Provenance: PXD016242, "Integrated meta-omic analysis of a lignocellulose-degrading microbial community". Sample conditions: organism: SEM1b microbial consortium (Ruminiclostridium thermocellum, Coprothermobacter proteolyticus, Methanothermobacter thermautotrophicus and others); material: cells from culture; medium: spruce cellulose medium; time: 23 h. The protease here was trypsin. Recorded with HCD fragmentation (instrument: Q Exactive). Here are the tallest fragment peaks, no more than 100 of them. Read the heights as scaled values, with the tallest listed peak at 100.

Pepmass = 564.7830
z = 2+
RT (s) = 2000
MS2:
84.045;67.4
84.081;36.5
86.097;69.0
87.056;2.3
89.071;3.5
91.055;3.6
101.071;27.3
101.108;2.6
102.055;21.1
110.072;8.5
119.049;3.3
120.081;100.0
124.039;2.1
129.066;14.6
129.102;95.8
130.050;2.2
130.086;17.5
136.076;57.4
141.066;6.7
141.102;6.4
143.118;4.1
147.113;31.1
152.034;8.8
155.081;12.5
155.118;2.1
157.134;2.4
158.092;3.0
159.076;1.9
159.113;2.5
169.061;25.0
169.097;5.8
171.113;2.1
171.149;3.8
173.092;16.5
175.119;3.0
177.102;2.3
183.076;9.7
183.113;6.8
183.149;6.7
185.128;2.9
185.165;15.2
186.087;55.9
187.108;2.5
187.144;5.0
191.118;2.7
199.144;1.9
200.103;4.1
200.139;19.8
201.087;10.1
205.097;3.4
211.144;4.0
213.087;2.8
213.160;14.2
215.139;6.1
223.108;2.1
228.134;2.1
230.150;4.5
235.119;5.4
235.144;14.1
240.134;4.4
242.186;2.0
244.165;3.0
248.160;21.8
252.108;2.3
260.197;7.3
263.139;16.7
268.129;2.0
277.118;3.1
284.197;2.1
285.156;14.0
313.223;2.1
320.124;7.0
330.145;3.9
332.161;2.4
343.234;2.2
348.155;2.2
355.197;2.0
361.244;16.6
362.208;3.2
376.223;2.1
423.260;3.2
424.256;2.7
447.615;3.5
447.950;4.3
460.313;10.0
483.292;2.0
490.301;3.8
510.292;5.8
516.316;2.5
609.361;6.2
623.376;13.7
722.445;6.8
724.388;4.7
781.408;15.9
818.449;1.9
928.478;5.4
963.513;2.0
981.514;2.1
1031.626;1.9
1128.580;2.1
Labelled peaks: immonium E-H2O 84.045, immonium K-NH3 84.081, immonium L/I 86.097, immonium K 101.108, a1 102.055, immonium F 120.081, y1-H2O 129.102, y1-NH3 130.086, immonium Y 136.076, y1 147.113, a2 173.092, b2-H2O 183.076, b2 201.087, y2-H2O 242.186, y2 260.197, internal FGD 320.124, b3-H2O 330.145, b3 348.155, y3 423.260, y4 510.292, y5 609.361, y6 724.388, y7 781.408, y8 928.478
Peptide: EAFGDVSYLK, 0.99
Modifications: none | Monoisotopic mass: 1127.5499 Da | Error: +1.4 ppm | Share of listed intensity explained: 54% | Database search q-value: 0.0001 | Protein match: Indolepyruvate oxidoreductase subunit IorA (Cthe_0613, A3DD19) | Taxon: Acetivibrio thermocellus | Order taken from the database: E1-A2